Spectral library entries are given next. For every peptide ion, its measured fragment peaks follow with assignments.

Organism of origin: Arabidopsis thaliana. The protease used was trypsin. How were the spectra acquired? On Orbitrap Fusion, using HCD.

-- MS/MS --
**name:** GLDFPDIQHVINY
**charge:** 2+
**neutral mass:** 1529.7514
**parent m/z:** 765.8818
110.071/4% "immonium H"
120.081/27% "immonium F"
136.076/11% "immonium Y"
143.118/52% "a2"
165.054/3%
171.113/43% "b2"
182.081/8% "y1"
209.140/3% "internal HV-CO"
213.087/7% "internal PD"
214.155/6%
228.134/5% "internal IN"
229.118/4% "internal LD"
235.108/23%
237.087/6%
237.135/8% "internal HV"
245.165/4%
250.119/4%
262.071/10%
266.125/4% "internal QH"
273.160/5%
279.098/15% "y2-NH3"
286.140/100% "b3"
296.125/16% "y2"
326.171/4% "internal PDI"
348.168/3%
350.219/4% "internal HVI"
365.193/7% "internal QHV"
388.188/6%
405.214/13%
454.230/9% "internal PDIQ"
459.246/4%
459.744/9%
478.278/5% "internal IQHV"
494.237/3% "internal DIQH"
550.285/7%
563.295/9%
591.289/26% "internal PDIQH"
593.305/6%
645.336/10% "y5"
662.363/6%
690.357/36% "internal PDIQHV"
738.358/3%
739.359/4%
756.378/3%
803.441/15%
804.443/18%
837.425/4%
838.429/5%
917.484/7%
918.481/14%
919.473/7%
951.510/3%
953.456/4%
1002.508/3%
1024.492/4%
1065.540/3%
1066.540/4%
1081.539/4% "y9-NH3"
1082.534/6%
1098.558/12% "y9"
1099.559/29%
1123.560/8%
1236.644/6%
1246.627/3%
Estimated confidence: firm

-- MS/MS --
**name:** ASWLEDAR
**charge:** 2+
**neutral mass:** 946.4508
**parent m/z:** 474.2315
83.060/4%
86.096/32% "immonium L/I"
104.052/12%
113.071/5%
115.050/3%
120.080/6%
129.102/3%
130.065/7%
131.081/15% "a2"
132.080/7%
136.075/6%
146.063/4%
158.092/6% "y1-NH3"
159.077/9% "b2"
159.091/100% "immonium W"
160.075/3%
170.059/11%
173.128/3%
175.118/16% "y1"
181.629/3%
187.086/13%
191.084/4%
200.143/3%
215.139/6% "internal LE-CO"
219.079/4%
229.128/4% "y2-NH3"
233.165/2%
243.133/3% "internal LE"
246.124/13% "internal SW-CO"
246.155/85% "y2"
255.148/11%
256.107/4% "internal SW-H2O"
265.117/5%
271.668/4%
272.175/14% "internal WL-CO"
274.118/10% "internal SW"
283.142/5%
300.171/4% "internal WL"
327.145/19% "b3-H2O"
344.157/2% "y3-NH3"
345.156/4% "b3"
358.159/2% "internal LED"
361.182/16% "y3"
372.686/4%
386.684/13% "y6-NH3 2+"
472.213/7% "y4-H2O"
490.224/52% "y4"
501.161/8%
542.328/7%
586.279/3% "y5-NH3"
592.310/2%
603.307/87% "y5"
616.188/7%
658.312/3%
687.351/4%
705.396/5%
729.270/6%
759.398/3%
789.384/25% "y6"
816.302/13%
834.432/5%
858.412/2% "y7-H2O"
876.415/4% "y7"
886.403/2%
Estimated confidence: firm

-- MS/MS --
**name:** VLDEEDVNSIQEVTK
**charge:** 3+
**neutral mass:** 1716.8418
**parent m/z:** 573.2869
101.346/8%
105.547/8%
129.101/15% "y1-H2O"
147.113/13% "y1"
181.631/54%
185.164/61% "a2"
190.701/12%
213.159/25% "b2"
217.082/22% "internal DE-CO"
245.077/41% "internal DE"
248.160/38% "y2"
374.118/28% "internal DEE"
473.284/42%
476.271/29% "y4"
489.145/36% "internal DEED"
535.821/14%
586.317/21% "y5-H2O"
587.307/28% "y5-NH3"
604.331/100% "y5"
643.383/31%
701.299/58% "b6"
717.414/30% "y6"
804.448/51% "y7"
863.119/16%
890.829/14%
900.475/18% "y8-H2O"
901.477/23%
918.493/44% "y8"
1451.577/14%
Estimated confidence: firm

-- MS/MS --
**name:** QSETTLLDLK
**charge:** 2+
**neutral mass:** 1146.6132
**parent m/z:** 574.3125
84.044/24% "immonium E-H2O"
84.081/11% "immonium K-NH3"
86.096/20% "immonium L/I"
101.071/15% "a1"
102.055/28% "immonium E"
126.055/8%
129.102/27% "y1-H2O"
130.050/5%
130.086/18% "y1-NH3"
147.113/44% "y1"
167.081/4%
170.092/9%
171.076/19%
181.061/6%
185.092/14% "internal TT-H2O"
187.144/4% "internal TL-CO"
188.103/11% "a2"
198.087/17% "b2-H2O"
199.071/18% "b2-NH3"
203.103/5% "internal TT"
213.087/7%
215.139/6% "internal TL"
216.098/10% "b2"
229.118/5% "internal LD"
242.186/9% "y2-H2O"
260.197/95% "y2"
282.109/5%
298.176/5%
310.104/12%
327.130/10% "b3-H2O"
328.114/11% "b3-NH3"
342.203/14% "internal LLD"
345.141/4% "b3"
375.224/42% "y3"
393.141/5%
401.167/4%
411.151/11%
427.219/5%
428.178/5% "b4-H2O"
429.162/10% "b4-NH3"
443.250/9% "internal TLLD"
476.177/5%
488.308/45% "y4"
494.188/33%
511.215/8%
512.199/26%
529.225/7% "b5-H2O"
544.298/5%
547.791/5%
556.306/12%
565.309/100% "precursor-H2O 2+"
601.392/46% "y5"
624.299/7%
625.283/8%
642.309/15% "b6-H2O"
702.438/50% "y6"
755.392/8% "b7-H2O"
803.486/39% "y7"
852.408/4%
870.418/48% "b8-H2O"
914.517/7% "y8-H2O"
932.528/21% "y8"
983.504/4% "b9-H2O"
1019.559/15% "y9"
Estimated confidence: firm

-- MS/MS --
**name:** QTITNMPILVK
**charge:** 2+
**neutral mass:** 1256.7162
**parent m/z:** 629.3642
89.972/3%
96.829/3%
101.071/8% "a1"
109.812/4%
110.748/4%
114.573/4%
116.651/4%
129.102/5% "y1-H2O"
130.086/11% "y1-NH3"
135.477/5%
136.075/5%
147.113/16% "y1"
163.071/4%
165.905/5%
175.119/5%
181.618/10%
181.637/12%
184.108/11%
185.091/7%
187.143/9%
197.128/10%
200.103/21%
202.119/5% "a2"
211.145/7%
212.103/10% "b2-H2O"
215.139/36%
216.100/6%
226.119/12%
230.113/6% "b2"
243.135/9%
243.509/6%
246.181/7% "y2"
296.161/7%
313.187/8%
324.231/9%
325.188/8% "b3-H2O"
357.407/6%
359.265/12% "y3"
384.691/7%
385.255/11%
424.217/8%
427.221/10% "b4-NH3"
544.288/7%
565.275/6%
569.403/36% "y5"
620.363/36% "precursor-H2O 2+"
648.325/11%
656.345/41%
656.846/100%
700.443/15% "y6"
721.867/10%
722.367/28%
777.393/7%
777.886/21%
778.379/11%
786.403/11%
814.479/19% "y7"
821.917/38%
881.445/13% "b8-H2O"
915.528/33% "y8"
1028.610/15% "y9"
1253.544/6%
Estimated confidence: firm